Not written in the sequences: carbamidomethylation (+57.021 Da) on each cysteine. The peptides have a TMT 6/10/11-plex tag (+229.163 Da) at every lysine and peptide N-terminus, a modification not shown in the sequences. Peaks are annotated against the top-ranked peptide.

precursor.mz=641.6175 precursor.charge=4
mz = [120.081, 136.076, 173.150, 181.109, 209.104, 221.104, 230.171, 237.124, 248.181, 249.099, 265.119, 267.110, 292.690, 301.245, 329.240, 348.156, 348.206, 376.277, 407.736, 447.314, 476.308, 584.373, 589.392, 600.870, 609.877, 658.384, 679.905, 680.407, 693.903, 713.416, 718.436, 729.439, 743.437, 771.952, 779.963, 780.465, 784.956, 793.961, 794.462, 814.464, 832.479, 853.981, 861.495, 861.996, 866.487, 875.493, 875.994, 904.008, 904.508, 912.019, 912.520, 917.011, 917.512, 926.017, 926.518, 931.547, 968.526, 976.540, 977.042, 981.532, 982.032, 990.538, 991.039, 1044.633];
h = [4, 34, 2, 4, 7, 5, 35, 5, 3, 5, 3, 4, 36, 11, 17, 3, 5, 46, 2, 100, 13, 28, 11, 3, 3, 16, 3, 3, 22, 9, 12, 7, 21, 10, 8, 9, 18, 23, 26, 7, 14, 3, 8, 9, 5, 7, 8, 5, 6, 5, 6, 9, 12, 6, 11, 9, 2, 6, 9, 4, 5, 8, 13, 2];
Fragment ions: {"376.277": "y(1) +K", "447.314": "y(2) +A", "584.373": "y(3) +H", "292.690": "y(3)^2", "713.416": "y(4) +E", "814.464": "y(5) +T", "407.736": "y(5)^2", "866.487": "y(13)^2", "329.240": "b(1) +V", "476.308": "b(2) +F", "589.392": "b(3) +L", "718.436": "b(4) +E", "832.479": "b(5) +N", "931.547": "b(6) +V", "1044.633": "b(7) +I", "600.870": "b(8)^2 +R", "658.384": "b(9)^2 +D", "693.903": "b(10)^2 +A", "743.437": "b(11)^2 +V", "793.961": "b(12)^2 +T", "875.493": "b(13)^2 +Y", "926.017": "b(14)^2 +T", "990.538": "b(15)^2 +E", "348.206": "y(4)-H2O^2", "784.956": "b(12)-H2O^2", "917.011": "b(14)-H2O^2", "917.512": "b(14)-NH3^2", "981.532": "b(15)-H2O^2", "982.032": "b(15)-NH3^2", "301.245": "a(1)", "181.109": "int. HA-CO", "209.104": "int. HA", "237.124": "int. TY-CO", "249.099": "int. EH-H2O", "265.119": "int. TY", "267.110": "int. EH", "120.081": "imm F", "136.076": "imm Y", "230.171": "tag ion", "794.462": "b(12)^2+i", "875.994": "b(13)^2+i", "926.518": "b(14)^2+i", "991.039": "b(15)^2+i"}
Candidate sequences:
1. VFLENVIRDAVTYTEHAK	0.99
PTMs: only the fixed ones; Chemical formula: C111[13C]8H189N27[15N]2O33; Theoretical neutral mass: 2562.4212 Da; Mass error: +7.7 ppm; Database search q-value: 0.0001; Measured neutral mass: 2562.441 Da

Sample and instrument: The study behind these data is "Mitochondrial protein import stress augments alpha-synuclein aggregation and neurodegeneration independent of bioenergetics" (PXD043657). Species sampled: Mus musculus. Experimental condition: material: spinal cord, Triton X-100 insoluble fraction; extract: 0.5% Triton X-100 insoluble fraction. Digestion protease: trypsin. Instrument: Orbitrap Fusion Lumos.